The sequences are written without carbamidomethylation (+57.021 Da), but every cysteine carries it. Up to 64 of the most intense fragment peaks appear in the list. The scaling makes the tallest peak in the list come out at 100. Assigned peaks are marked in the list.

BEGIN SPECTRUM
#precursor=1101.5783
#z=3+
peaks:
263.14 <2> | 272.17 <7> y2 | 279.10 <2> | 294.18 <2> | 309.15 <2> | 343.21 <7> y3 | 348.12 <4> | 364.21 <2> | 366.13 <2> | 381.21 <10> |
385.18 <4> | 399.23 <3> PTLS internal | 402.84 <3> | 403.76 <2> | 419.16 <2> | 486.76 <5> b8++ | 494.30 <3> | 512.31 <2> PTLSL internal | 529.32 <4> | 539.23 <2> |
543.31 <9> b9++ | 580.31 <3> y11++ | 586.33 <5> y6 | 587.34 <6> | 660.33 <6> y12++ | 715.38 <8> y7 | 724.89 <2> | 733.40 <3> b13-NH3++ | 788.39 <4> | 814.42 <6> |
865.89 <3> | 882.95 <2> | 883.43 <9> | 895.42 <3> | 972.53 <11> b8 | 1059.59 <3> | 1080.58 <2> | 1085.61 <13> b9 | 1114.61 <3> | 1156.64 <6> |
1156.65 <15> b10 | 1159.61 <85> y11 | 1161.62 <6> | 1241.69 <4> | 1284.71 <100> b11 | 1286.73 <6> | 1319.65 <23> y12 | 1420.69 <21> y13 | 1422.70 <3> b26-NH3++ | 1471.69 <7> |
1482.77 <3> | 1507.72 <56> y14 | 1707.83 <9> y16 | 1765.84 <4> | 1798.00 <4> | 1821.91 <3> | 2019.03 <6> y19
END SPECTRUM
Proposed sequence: LK[+43.0058]ARPEAYIAQPTLSLSTCPTFVESGVAPR (0.40)
Neutral mass: 3301.713 Da

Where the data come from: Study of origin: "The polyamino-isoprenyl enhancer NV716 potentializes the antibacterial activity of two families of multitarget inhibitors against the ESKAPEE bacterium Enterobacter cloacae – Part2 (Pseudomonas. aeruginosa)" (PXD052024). Species sampled: Pseudomonas aeruginosa BWHPSA046. Sample details: strain: PAO1; material: total cell lysate; extract: streptavidin enrichment of desthiobiotin-clicked proteins. Peptides were generated by digestion with trypsin. These spectra were measured on Q Exactive Plus. Multiply charged fragments may be listed at their singly charged m/z, since the data were charge-deconvoluted.